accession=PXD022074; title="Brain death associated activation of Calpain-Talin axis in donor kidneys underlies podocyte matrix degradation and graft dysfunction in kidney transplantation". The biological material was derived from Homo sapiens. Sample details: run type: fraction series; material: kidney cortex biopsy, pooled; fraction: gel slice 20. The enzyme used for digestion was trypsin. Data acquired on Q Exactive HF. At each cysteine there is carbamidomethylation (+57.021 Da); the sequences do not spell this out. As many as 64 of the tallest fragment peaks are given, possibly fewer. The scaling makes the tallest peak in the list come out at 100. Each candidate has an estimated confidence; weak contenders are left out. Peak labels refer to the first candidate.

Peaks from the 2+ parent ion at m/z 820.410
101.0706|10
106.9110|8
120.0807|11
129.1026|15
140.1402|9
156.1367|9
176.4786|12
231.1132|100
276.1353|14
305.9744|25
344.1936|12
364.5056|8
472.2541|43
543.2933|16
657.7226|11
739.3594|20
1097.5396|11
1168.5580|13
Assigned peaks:
101.0706	Imm-Q
120.0807	Imm-F
129.1026	y1-H2O
231.1132	b2
276.1353	internal FQ
344.1936	b3
472.2541	b4
543.2933	b5
739.3594	y6
1097.5396	y9
1168.5580	y10
Potential peptides:
* (+26)-FGIQAQMVTTDFQK - 0.40
Neutral mass: 1638.805 Da